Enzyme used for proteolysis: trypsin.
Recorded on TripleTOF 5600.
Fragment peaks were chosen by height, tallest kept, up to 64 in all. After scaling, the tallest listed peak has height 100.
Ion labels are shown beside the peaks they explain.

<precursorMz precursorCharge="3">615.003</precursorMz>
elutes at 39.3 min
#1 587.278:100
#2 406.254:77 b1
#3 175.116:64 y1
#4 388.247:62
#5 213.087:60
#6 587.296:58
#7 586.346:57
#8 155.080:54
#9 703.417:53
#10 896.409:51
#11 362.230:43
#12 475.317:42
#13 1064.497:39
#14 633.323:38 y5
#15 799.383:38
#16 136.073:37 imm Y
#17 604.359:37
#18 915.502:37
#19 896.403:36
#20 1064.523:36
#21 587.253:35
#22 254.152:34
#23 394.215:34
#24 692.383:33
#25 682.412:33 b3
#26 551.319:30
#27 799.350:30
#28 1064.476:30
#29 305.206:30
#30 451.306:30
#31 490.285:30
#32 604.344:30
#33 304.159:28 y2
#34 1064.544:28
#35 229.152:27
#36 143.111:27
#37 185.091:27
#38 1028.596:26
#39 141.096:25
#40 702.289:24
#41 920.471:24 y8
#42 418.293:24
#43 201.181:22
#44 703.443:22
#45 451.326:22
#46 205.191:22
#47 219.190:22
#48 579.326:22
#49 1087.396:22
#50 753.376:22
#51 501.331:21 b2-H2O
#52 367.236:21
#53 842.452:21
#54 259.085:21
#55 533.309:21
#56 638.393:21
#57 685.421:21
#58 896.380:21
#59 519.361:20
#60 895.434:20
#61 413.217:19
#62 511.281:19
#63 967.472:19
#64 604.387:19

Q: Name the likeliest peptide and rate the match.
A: [+304.2054]-TLYLQSVTSIEER (confident)

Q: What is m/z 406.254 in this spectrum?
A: m/z 406.254, ion b1, the first residue (T), charge 1+.

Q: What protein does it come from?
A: NEDD8-activating enzyme E1 catalytic subunit (UBA3, A0ABI7W578), residues 412 to 424.